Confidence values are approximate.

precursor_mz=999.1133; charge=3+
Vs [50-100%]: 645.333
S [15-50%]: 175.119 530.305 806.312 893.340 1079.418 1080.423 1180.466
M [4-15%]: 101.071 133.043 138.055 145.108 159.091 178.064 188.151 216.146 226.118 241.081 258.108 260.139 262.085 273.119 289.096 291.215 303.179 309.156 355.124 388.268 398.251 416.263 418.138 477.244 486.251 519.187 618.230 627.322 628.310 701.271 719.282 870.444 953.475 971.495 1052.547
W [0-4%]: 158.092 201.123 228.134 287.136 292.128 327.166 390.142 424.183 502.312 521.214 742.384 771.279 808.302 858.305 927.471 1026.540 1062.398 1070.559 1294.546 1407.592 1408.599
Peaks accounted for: b5 at 645.333; y8 at 893.340; b4 at 530.305; y10 at 1180.466; y7 at 806.312; y9 isotope at 1080.423; y1 at 175.119; y9 at 1079.418; internal-PQT-H2O at 309.156; b7 at 870.444; b8-H2O at 953.475; b3 at 416.263; a3 at 388.268; internal-PQ at 226.118; y6 at 719.282; b2 at 303.179; internal-TC[+57.0215] at 262.085; b1 at 216.146; imm W at 159.091; b5-NH3 at 628.310; internal-C[+57.0215]Q at 289.096; b5-H2O at 627.322; internal-QE at 258.108; internal-C[+57.0215]QE at 418.138; y5 at 618.230; imm C(cam) at 133.043; a1 at 188.151; b9-H2O at 1052.547; b8 at 971.495; y6-H2O at 701.271; cleaved tag at 145.108; imm Q at 101.071; internal-TC[+57.0215]QE at 519.187; b3-H2O at 398.251; y12 isotope at 1408.599; y4 at 521.214; internal-SL at 201.123; y1-NH3 at 158.092; y12 at 1407.592; internal-TC[+57.0215]Q at 390.142; internal-PQT at 327.166; y2-NH3 at 287.136; b6 at 742.384; internal-LN at 228.134; y9-NH3 at 1062.398; a4 at 502.312; b9 at 1070.559
Peptide: [+144.1021]-ASLNDPQTVTC[+57.0215]QENLTWSSTN[-17.0265]GC[+57.0215]ER, 75%

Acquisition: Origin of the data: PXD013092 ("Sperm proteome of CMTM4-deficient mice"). organism=Mus musculus. Digest: trypsin. Spectrometer: Q Exactive.